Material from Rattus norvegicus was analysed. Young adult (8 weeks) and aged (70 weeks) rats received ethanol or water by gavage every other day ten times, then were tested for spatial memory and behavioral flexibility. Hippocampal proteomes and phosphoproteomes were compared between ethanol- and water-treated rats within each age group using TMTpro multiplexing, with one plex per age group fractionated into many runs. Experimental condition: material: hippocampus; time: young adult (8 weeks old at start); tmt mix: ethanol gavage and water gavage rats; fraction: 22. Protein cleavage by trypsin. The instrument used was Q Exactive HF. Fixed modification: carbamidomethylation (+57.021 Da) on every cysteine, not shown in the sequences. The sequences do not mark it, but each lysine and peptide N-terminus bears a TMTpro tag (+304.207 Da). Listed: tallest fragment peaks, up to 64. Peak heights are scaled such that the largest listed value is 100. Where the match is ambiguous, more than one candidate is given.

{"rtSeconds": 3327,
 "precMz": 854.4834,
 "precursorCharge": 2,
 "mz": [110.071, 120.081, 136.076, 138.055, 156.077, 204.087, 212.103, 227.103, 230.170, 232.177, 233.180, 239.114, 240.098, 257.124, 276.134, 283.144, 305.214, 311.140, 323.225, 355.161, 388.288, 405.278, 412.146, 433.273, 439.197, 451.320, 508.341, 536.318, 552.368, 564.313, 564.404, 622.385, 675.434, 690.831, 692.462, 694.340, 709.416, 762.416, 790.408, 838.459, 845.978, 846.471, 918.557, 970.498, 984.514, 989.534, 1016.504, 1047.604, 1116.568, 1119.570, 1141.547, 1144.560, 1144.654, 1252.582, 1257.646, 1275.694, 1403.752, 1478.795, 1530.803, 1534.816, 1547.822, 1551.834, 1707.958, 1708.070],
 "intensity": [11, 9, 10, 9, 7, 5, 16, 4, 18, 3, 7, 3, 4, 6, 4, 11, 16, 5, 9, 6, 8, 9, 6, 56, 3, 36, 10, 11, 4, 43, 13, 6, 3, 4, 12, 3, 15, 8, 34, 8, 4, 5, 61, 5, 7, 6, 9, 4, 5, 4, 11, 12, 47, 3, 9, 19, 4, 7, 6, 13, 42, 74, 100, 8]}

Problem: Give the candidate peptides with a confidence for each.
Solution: QMPEPEQLK
Confidence in the match: almost certain

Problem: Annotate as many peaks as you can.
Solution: 227.103 internal PE, 305.214 whole tag, 355.161 internal PEQ, 405.278 a1, 433.273 b1, 451.320 y1, 536.318 a2, 564.313 b2, 564.404 y2, 675.434 y3-NH3, 692.462 y3, 694.340 internal PEPEQL, 762.416 a4, 790.408 b4, 845.978 p-NH3 2+, 918.557 y5, 1016.504 b6, 1047.604 y6, 1116.568 a7, 1144.560 b7, 1144.654 y7, 1257.646 b8, 1275.694 y8, 1707.958 p